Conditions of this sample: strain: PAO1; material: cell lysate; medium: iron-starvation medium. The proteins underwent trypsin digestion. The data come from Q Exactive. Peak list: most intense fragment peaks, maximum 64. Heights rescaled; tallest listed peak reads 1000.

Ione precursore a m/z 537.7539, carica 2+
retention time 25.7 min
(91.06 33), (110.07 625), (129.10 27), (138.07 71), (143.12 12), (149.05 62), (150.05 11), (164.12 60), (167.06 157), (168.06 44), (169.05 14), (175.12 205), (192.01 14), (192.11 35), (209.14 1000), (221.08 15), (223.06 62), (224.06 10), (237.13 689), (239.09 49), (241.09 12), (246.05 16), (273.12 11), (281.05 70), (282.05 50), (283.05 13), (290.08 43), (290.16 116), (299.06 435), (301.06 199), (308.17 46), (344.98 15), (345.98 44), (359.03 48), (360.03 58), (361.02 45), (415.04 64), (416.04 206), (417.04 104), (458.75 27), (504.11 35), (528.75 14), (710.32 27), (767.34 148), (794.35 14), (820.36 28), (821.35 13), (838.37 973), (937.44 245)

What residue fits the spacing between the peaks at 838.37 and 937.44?
Gap: 99.07 | Match: valine (V) | Residue mass: 99.07

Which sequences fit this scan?
HVAGSTTMDR
Assignment confidence: 0.99

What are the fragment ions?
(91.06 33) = unassigned, (110.07 625) = Imm-H, (129.10 27) = unassigned, (138.07 71) = unassigned, (143.12 12) = unassigned, (149.05 62) = unassigned, (150.05 11) = unassigned, (164.12 60) = unassigned, (167.06 157) = unassigned, (168.06 44) = unassigned, (169.05 14) = unassigned, (175.12 205) = y1, (192.01 14) = unassigned, (192.11 35) = unassigned, (209.14 1000) = a2, (221.08 15) = unassigned, (223.06 62) = unassigned, (224.06 10) = unassigned, (237.13 689) = b2, (239.09 49) = unassigned, (241.09 12) = unassigned, (246.05 16) = unassigned, (273.12 11) = y2-NH3, (281.05 70) = unassigned, (282.05 50) = unassigned, (283.05 13) = unassigned, (290.08 43) = unassigned, (290.16 116) = b3-H2O, (299.06 435) = unassigned, (301.06 199) = unassigned, (308.17 46) = b3, (344.98 15) = unassigned, (345.98 44) = unassigned, (359.03 48) = unassigned, (360.03 58) = unassigned, (361.02 45) = unassigned, (415.04 64) = unassigned, (416.04 206) = unassigned, (417.04 104) = unassigned, (458.75 27) = unassigned, (504.11 35) = unassigned, (528.75 14) = p-H2O^2, (710.32 27) = y6, (767.34 148) = y7, (794.35 14) = unassigned, (820.36 28) = y8-H2O, (821.35 13) = y8-NH3, (838.37 973) = y8, (937.44 245) = y9